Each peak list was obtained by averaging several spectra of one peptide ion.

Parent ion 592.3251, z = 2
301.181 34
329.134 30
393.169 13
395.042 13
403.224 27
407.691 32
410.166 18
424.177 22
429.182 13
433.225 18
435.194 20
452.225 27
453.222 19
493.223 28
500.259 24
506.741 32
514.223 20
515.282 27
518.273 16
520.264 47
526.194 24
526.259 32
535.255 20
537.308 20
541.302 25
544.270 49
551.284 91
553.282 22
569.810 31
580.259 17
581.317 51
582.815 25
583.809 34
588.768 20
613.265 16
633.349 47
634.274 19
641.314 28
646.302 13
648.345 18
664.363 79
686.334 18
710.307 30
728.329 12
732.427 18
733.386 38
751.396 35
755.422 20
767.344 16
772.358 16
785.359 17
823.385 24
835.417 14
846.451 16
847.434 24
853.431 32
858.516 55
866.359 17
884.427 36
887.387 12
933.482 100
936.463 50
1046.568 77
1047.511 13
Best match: HLSNVLSNATK
Reliability: 0.99
PTMs: none; Molecular formula: C50H86N16O17; Theoretical neutral mass: 1182.6357 Da; Intensity explained: 42%; Bond coverage: 8 of 10; Stretches of unproven order: N8-A9, T10-K11
Peak annotations:
301.181 34 y3-H2O
329.134 30 unassigned
393.169 13 unassigned
395.042 13 unassigned
403.224 27 unassigned
407.691 32 unassigned
410.166 18 unassigned
424.177 22 unassigned
429.182 13 unassigned
433.225 18 y4
435.194 20 b4-NH3
452.225 27 b4
453.222 19 unassigned
493.223 28 unassigned
500.259 24 unassigned
506.741 32 unassigned
514.223 20 unassigned
515.282 27 y10-NH3²⁺
518.273 16 unassigned
520.264 47 y5
526.194 24 unassigned
526.259 32 unassigned
535.255 20 unassigned
537.308 20 unassigned
541.302 25 unassigned
544.270 49 unassigned
551.284 91 b5
553.282 22 unassigned
569.810 31 unassigned
580.259 17 unassigned
581.317 51 unassigned
582.815 25 unassigned
583.809 34 p-NH3²⁺
588.768 20 unassigned
613.265 16 unassigned
633.349 47 y6
634.274 19 unassigned
641.314 28 unassigned
646.302 13 unassigned
648.345 18 unassigned
664.363 79 b6
686.334 18 unassigned
710.307 30 unassigned
728.329 12 unassigned
732.427 18 y7
733.386 38 b7-H2O
751.396 35 b7
755.422 20 unassigned
767.344 16 unassigned
772.358 16 unassigned
785.359 17 unassigned
823.385 24 unassigned
835.417 14 unassigned
846.451 16 y8
847.434 24 b8-H2O
853.431 32 unassigned
858.516 55 unassigned
866.359 17 unassigned
884.427 36 unassigned
887.387 12 unassigned
933.482 100 y9
936.463 50 b9
1046.568 77 y10
1047.511 13 unassigned

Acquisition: The sample was obtained from Zea mays. Ions fragmented via CID.